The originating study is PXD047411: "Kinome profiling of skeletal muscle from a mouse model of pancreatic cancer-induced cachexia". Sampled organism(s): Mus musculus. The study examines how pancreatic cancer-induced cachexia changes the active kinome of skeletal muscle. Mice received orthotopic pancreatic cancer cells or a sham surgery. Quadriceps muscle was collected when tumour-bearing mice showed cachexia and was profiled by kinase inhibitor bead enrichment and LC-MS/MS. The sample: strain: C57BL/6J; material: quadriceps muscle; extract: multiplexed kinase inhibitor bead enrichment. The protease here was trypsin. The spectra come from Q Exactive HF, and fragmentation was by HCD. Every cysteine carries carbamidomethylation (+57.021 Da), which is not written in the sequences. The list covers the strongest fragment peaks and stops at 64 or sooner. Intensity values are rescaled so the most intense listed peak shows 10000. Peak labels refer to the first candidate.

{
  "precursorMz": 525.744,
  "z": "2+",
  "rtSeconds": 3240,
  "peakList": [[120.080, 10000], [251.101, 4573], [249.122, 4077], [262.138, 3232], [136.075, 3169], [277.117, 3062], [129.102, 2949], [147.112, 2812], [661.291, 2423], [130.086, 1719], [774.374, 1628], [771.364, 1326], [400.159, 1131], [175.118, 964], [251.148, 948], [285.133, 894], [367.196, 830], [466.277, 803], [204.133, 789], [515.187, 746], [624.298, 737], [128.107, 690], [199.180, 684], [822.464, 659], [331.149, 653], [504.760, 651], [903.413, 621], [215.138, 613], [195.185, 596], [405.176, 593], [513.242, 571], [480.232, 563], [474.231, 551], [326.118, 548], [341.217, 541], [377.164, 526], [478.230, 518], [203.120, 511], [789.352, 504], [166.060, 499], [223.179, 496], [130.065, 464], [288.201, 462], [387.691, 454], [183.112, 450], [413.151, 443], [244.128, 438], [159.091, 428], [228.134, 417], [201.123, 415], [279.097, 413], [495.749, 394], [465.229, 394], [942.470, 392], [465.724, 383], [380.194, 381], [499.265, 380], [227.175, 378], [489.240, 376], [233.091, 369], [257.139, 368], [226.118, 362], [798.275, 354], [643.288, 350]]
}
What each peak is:
F immonium	120.080
a2+	249.122
y2+	262.138
b2+	277.117
y1-H2O+	129.102
y1+	147.112
y5+	661.291
y1-NH3+	130.086
y6+	774.374
internal HFD	400.159
internal IH	251.148
internal HF	285.133
internal HFDD	515.187
y5++	331.149
y7+	903.413
internal IHFD	513.242
y3+	377.164
b6+	789.352
y6++	387.691
y2-H2O+	244.128
internal EIH	380.194
internal HF-CO	257.139
Rank 1: FEIHFDDK
Chance of being right: 99%
Next best: nothing close
Modifications: none
Calculated mass: 1049.4818 Da
Cleavages seen: 6 of 7
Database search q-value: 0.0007
Source protein: Myomesin-1 (Myom1, Q62234)
Location: 383-390
Species: Mus musculus
Precursor neutral mass: 1049.473 Da